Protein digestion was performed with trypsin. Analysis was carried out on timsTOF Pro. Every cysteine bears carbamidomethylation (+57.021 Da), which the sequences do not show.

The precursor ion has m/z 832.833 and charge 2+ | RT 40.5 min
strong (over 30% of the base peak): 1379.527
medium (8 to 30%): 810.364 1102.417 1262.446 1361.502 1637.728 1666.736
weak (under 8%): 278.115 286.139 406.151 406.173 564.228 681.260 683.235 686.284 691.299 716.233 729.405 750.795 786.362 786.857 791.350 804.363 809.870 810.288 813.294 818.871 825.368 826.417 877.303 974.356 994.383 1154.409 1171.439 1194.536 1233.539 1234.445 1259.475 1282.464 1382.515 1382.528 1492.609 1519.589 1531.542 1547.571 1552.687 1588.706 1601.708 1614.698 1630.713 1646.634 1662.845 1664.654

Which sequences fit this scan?
#1 DGIPGACCHQYQCV | 99%

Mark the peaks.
[(278.12, "y2"), (286.14, "b3"), (406.17, "y3"), (683.24, "int(PGACCH)"), (813.29, "b8-H2O"), (994.38, "y7"), (1154.41, "y8"), (1259.48, "b11"), (1282.46, "y10"), (1379.53, "y11"), (1492.61, "y12"), (1547.57, "b13"), (1664.65, "prec")]

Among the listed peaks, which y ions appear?
y2, y3, y7, y8, y10, y11 and y12.

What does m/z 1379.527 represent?
m/z: 1379.527 | Ion: y11 | Description: the last 11 residues (PGACCHQYQCV), charge 1+